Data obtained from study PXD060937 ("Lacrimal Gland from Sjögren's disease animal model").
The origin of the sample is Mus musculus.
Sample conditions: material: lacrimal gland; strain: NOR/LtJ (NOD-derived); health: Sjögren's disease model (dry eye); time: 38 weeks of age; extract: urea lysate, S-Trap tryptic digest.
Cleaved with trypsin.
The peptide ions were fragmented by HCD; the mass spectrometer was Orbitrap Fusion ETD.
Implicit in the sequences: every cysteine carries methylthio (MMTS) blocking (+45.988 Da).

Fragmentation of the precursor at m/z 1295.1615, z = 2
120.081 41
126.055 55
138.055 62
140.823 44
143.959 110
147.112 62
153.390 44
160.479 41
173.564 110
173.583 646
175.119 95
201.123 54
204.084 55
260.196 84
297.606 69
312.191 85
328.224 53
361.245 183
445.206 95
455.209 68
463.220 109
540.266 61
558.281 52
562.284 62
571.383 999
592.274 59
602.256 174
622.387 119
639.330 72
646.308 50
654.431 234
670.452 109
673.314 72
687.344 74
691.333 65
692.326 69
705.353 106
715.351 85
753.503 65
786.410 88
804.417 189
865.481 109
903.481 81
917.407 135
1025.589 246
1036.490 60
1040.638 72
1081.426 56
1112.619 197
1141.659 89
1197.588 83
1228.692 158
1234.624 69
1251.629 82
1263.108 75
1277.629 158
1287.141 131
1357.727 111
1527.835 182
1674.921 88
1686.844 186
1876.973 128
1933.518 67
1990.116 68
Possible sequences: {"VFSEVELVSNNMQSPEEVPITLK": 0.99}
Modifications: none
Formula: C114H185N27O39S
Calculated mass: 2588.3044 Da
Share of listed intensity explained: 40%
Bonds covered: 12 of 22
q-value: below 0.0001
From protein: Dipeptidase 1 (Dpep1, P31428)
Taxon: Mus musculus
Observed mass: 2588.308 Da
Stretches of unproven order: V1-E4, S9-Q13, P15-E17, P19-I20
Labelled peaks: y1+ (147.112); y2+ (260.196); y3+ (361.245); y5+ (571.383); y6+ (670.452); y9+ (1025.589); y10+ (1112.619); y15+ (1686.844); b4+ (463.220); b5+ (562.284); b6+ (691.333); b7+ (804.417); b8+ (903.481); b4-H2O+ (445.206); b6-H2O+ (673.314); b7-H2O+ (786.410); PIT internal (312.191); ITL internal (328.224); imm. F (120.081)
Probably mixed in: TFSHELSDFGLESTTGEVPVVAIR (2+, m/z 1296.15): y1+ (175.119); b5+ (602.256); y6+ (654.431); y7+ (753.503); y11+ (1141.659); y12+ (1228.692); y13+ (1357.727); y15+ (1527.835); y18+ (1876.973)